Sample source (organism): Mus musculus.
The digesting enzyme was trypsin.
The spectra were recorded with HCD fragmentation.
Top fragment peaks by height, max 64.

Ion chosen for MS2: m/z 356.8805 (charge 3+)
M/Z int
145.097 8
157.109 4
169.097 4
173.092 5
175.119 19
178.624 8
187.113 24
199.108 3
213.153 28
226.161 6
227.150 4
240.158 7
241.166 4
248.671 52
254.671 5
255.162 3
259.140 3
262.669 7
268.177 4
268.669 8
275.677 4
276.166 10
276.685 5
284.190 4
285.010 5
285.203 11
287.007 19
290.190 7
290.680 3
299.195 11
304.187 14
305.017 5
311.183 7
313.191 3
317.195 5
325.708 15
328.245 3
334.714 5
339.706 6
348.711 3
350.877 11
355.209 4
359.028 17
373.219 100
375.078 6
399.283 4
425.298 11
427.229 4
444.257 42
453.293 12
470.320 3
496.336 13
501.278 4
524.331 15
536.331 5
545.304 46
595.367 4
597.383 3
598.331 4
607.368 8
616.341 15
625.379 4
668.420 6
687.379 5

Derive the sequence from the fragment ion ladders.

The precursor has m/z 356.8805 and charge 3+, which gives a neutral mass of 1067.620 Da.

y series, C-terminal end first, starting from the mass of water plus a proton (19.018):
y1 175.119: +156.101 = R
y2 276.166: +101.047 = T
y3 373.219: +97.053 = P
y4 444.257: +71.038 = A
y5 545.304: +101.047 = T
y6 616.341: +71.037 = A
y7 687.379: +71.038 = A
From: last y ion; to: whole peptide (MH+); difference: 381.25 = a stretch of undetermined residues

Stepping through the b ions from the N-terminus, beginning from a proton (1.007):
b2 285.203: +284.196 = possibly K + R (order not shown)
b4 453.293: +168.090 = possibly A + P (order not shown)
b5 524.331: +71.038 = A
b6 625.379: +101.048 = T

Across the two ladders, b 285.203 to the complement of y 687.379: 97.05 = P

Putting the steps together: [284.196]PAATAPTR. This is not a full sequence.

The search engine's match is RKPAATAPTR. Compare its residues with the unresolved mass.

284.196 = RK (calculated 284.196)
The peptide's calculated mass is 1067.620 Da.

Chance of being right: 0.99
Labelled peaks: 373.219 [y3], 545.304 [y5], 444.257 [y4], 187.113 [y3 2+], 175.119 [y1], 616.341 [y6], 524.331 [b5], 304.187 [b6-H2O 2+], 496.336 [a5], 453.293 [b4], 285.203 [b2], 425.298 [a4], 350.877 [precursor-H2O 3+], 276.166 [y2], 145.097 [internal AT-CO], 607.368 [b6-H2O], 262.669 [b5 2+], 339.706 [b7-H2O 2+], 687.379 [y7], 173.092 [internal AT], 268.177 [b2-NH3], 625.379 [b6], 227.150 [b4 2+], 427.229 [y4-NH3], 169.097 [internal PA], 157.109 [y1-H2O], 355.209 [y3-H2O], 598.331 [y6-H2O], 259.140 [y2-NH3], 597.383 [a6], 199.108 [internal PT], 313.191 [b6 2+], 348.711 [b7 2+]